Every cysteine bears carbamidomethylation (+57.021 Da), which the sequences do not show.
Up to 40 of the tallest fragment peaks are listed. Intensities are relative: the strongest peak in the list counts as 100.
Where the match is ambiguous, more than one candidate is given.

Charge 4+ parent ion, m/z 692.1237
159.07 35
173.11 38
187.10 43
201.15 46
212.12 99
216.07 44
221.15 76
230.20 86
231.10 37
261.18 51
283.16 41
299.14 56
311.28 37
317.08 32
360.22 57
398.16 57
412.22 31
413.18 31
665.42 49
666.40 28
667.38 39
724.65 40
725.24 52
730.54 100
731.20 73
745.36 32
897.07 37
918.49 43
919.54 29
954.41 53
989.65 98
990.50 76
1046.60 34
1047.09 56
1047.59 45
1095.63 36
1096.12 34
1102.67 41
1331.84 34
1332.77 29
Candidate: LSQTFPNADFAEITKLATDLTKVNK, strong
Modifications: none | Molecular formula: C124H201N31O40 | Calculated mass: 2764.4647 Da | Mass error: +0.4 ppm | Intensity explained: 37% | Measured neutral mass: 2764.466 Da
Marked peaks:
a2: 173.11
b2: 201.15
y2: 261.18
y3: 360.22
b4-H2O: 412.22
b4-NH3: 413.18
y20+++: 730.54
y8: 918.49
y8 isotope: 919.54
y17++: 954.41
y9 or y18++: 989.65
y19++: 1046.60
y10: 1102.67
y12: 1331.84
y12 isotope: 1332.77

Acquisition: The sample under study is from Mus musculus. Digest: trypsin. Low-resolution MS/MS; allow 0.5 m/z on fragment masses.